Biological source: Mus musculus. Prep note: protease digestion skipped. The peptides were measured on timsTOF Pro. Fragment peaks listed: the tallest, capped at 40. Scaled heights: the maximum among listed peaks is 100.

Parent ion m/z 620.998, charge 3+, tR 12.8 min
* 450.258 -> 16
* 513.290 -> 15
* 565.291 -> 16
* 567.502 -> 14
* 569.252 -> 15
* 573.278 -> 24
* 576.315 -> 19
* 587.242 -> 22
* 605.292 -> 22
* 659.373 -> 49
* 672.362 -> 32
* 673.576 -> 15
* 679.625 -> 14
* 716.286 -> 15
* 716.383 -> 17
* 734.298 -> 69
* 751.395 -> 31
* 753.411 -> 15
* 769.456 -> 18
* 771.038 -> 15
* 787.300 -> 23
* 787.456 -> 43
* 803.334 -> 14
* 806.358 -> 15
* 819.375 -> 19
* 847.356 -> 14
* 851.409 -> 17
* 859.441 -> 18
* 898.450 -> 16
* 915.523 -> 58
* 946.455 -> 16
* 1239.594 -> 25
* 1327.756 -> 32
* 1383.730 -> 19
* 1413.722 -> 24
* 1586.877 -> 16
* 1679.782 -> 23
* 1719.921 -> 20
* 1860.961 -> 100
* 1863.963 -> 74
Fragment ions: 659.373 (y6); 787.456 (y7 +K); 915.523 (y8 +Q); 1586.877 (y14); 734.298 (b6); 946.455 (b8 +LV); 769.456 (y7-H2O); 587.242 (b5-H2O); 716.286 (b6-H2O); 1383.730 (b12-H2O); 1860.961 (p)
Top candidate: (+42.01)-TMDKSELVQKAKLAEQ, strong, 90%
Modifications: acetylation on the N-terminus
Chemical formula: C79H137N21O28S
Calculated monoisotopic mass: 1859.9663 Da
Intensity explained: 41%
Bonds covered: 5 of 15
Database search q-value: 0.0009
Precursor neutral mass: 1859.972 Da
Order not fixed by the main ion series: T1-M2, D3-E6, L7-V8, A11-Q16